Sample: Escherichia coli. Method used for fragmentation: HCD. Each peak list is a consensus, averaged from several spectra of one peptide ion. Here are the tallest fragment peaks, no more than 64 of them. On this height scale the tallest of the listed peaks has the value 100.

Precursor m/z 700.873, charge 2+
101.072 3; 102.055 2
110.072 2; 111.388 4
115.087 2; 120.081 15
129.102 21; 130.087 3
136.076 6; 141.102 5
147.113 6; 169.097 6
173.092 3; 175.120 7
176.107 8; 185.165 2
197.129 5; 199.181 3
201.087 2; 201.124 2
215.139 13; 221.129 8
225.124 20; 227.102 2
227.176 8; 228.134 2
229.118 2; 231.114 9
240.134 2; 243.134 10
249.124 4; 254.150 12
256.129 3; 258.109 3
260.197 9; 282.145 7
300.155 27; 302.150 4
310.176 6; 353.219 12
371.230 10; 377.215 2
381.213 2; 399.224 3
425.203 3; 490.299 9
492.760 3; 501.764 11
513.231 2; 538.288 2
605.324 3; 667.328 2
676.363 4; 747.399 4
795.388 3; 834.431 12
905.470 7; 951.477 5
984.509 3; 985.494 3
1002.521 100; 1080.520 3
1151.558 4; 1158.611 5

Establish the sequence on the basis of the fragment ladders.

The precursor, m/z 700.873 with charge state 2+, has neutral mass 1399.731 Da.

Starting from water plus a proton (19.018), the y series reads from the C-terminus:
y1 175.120: +156.102 = R
y3 377.215: +202.095 = a gap, perhaps A + M, or C + V, or T + T
y4 490.299: +113.084 = L/I
y5 605.324: +115.025 = D
y6 676.363: +71.039 = A
y7 747.399: +71.036 = A
y8 834.431: +87.032 = S
y9 905.470: +71.039 = A
y10 1002.521: +97.051 = P
y? 1158.611: +156.090 = a gap, perhaps R, or G + V
End of the y ladder to MH+: 242.13 = a gap, perhaps E + L/I, or K + N

b ions read from the N-terminal end; the starting point is a proton (1.007):
b2 243.134: +242.127 = a gap, perhaps E + L/I, or K + N
b3 300.155: +57.021 = G
b4 399.224: +99.069 = V

From these steps alone: <242.127>GVPASAADL<202.095>R. Read L as L or I.

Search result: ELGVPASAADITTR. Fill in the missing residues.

242.127 Da is EL, whose residues add up to 242.127.
202.095 Da is TT, whose residues add up to 202.095.
The whole peptide comes to 1399.731 Da, against 1399.731 measured.

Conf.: 99%
Annotated peaks: 102.055: a1+, 141.102: internal PA-CO, 169.097: internal PA, 175.120: y1+, 197.129: internal VP, 201.124: internal DI-CO, 215.139: a2+, 225.124: b2-H2O+, 229.118: internal DI, 243.134: b2+, 254.150: internal GVP, 256.129: internal PAS, 258.109: internal AAD, 282.145: b3-H2O+, 300.155: b3+, 371.230: a4+, 377.215: y3+, 381.213: b4-H2O+, 399.224: b4+, 490.299: y4+, 492.760: y10-H2O++, 501.764: y10++, 513.231: internal PASAAD, 605.324: y5+, 676.363: y6+, 747.399: y7+, 834.431: y8+, 905.470: y9+, 984.509: y10-H2O+, 985.494: y10-NH3+, 1002.521: y10+, 1158.611: y12+